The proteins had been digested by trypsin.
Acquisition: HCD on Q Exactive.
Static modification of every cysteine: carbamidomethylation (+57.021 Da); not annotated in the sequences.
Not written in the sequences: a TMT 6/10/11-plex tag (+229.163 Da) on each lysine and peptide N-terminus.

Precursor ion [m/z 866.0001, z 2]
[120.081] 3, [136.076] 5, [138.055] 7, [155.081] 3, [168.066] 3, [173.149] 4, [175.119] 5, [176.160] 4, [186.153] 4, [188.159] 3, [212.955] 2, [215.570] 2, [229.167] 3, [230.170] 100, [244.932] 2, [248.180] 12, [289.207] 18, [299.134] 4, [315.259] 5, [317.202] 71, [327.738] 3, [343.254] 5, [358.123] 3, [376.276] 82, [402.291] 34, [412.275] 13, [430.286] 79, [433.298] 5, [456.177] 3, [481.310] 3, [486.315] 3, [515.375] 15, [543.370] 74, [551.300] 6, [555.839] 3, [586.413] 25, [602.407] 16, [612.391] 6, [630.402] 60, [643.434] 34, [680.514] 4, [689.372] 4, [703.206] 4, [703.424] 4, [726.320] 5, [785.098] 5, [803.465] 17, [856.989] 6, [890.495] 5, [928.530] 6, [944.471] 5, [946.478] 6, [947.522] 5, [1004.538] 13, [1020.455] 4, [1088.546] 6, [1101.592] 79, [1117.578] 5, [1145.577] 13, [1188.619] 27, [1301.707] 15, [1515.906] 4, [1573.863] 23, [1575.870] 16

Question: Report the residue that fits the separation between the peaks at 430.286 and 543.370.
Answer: It works out to 113.084, which fits leucine or isoleucine (L/I) (residue mass 113.084).

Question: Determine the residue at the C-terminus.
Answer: Lysine [K].

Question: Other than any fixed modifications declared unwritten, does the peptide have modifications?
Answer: No, none.

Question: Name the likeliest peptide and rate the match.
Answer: SILSPGGSCGPIK
Probability: 0.99

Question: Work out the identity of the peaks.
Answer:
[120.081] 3 [?], [136.076] 5 [?], [138.055] 7 [?], [155.081] 3 [int PG], [168.066] 3 [?], [173.149] 4 [?], [175.119] 5 [?], [176.160] 4 [?], [186.153] 4 [?], [188.159] 3 [?], [212.955] 2 [?], [215.570] 2 [?], [229.167] 3 [?], [230.170] 100 [whole tag], [244.932] 2 [?], [248.180] 12 [?], [289.207] 18 [a1], [299.134] 4 [int SPGG], [315.259] 5 [?], [317.202] 71 [b1], [327.738] 3 [?], [343.254] 5 [?], [358.123] 3 [?], [376.276] 82 [y1], [402.291] 34 [a2], [412.275] 13 [b2-H2O], [430.286] 79 [b2], [433.298] 5 [?], [456.177] 3 [?], [481.310] 3 [?], [486.315] 3 [?], [515.375] 15 [a3], [543.370] 74 [b3], [551.300] 6 [y9 2+], [555.839] 3 [?], [586.413] 25 [y3], [602.407] 16 [a4], [612.391] 6 [b4-H2O], [630.402] 60 [b4], [643.434] 34 [y4], [680.514] 4 [?], [689.372] 4 [?], [703.206] 4 [?], [703.424] 4 [?], [726.320] 5 [?], [785.098] 5 [?], [803.465] 17 [y5], [856.989] 6 [p-H2O 2+], [890.495] 5 [y6], [928.530] 6 [b8], [944.471] 5 [?], [946.478] 6 [?], [947.522] 5 [y7], [1004.538] 13 [y8], [1020.455] 4 [?], [1088.546] 6 [?], [1101.592] 79 [y9], [1117.578] 5 [?], [1145.577] 13 [b10], [1188.619] 27 [y10], [1301.707] 15 [y11], [1515.906] 4 [?], [1573.863] 23 [?], [1575.870] 16 [?]